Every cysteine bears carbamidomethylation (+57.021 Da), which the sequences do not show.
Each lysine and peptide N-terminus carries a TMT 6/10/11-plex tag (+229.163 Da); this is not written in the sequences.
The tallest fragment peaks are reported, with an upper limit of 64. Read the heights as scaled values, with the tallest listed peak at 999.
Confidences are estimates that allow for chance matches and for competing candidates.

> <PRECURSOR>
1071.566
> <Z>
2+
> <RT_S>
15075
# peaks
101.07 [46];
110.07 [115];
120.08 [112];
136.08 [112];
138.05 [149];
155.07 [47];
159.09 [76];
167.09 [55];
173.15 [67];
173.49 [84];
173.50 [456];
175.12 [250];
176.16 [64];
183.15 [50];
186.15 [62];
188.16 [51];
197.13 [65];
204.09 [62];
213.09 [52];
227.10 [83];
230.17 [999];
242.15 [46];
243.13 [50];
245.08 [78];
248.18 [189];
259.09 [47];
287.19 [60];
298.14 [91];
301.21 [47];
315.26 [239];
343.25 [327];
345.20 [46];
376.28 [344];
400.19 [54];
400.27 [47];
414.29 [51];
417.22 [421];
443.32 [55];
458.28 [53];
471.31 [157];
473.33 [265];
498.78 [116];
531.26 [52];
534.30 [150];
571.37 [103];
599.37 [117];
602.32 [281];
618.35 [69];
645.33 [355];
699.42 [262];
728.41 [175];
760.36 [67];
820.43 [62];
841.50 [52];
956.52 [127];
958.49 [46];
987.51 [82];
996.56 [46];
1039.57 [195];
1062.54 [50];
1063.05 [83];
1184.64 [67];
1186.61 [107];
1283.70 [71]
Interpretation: LQQELDDLVVDLDNQR
Chance of being right: 99%
Calculated monoisotopic mass: 2141.1167 Da; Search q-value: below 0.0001; Order not fixed by the main ion series: D7-L8, L12-D13, N14-Q15
Assignments: [(101.07, "Imm-Q"), (175.12, "y1"), (230.17, "whole tag"), (315.26, "a1"), (343.25, "b1"), (400.19, "y3-17"), (417.22, "y3"), (443.32, "a2"), (471.31, "b2"), (599.37, "b3"), (645.33, "y5"), (728.41, "b4"), (760.36, "y6"), (841.50, "b5"), (956.52, "b6"), (958.49, "y8"), (1063.05, "precursor-17^2"), (1184.64, "b8"), (1186.61, "y10"), (1283.70, "b9")]

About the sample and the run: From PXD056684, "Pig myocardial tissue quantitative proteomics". Source organism: Sus scrofa domesticus. Experimental condition: strain: Large White; material: myocardial tissue. Protease for the digest: trypsin. Precursors were fragmented using HCD; instrument: Orbitrap Fusion.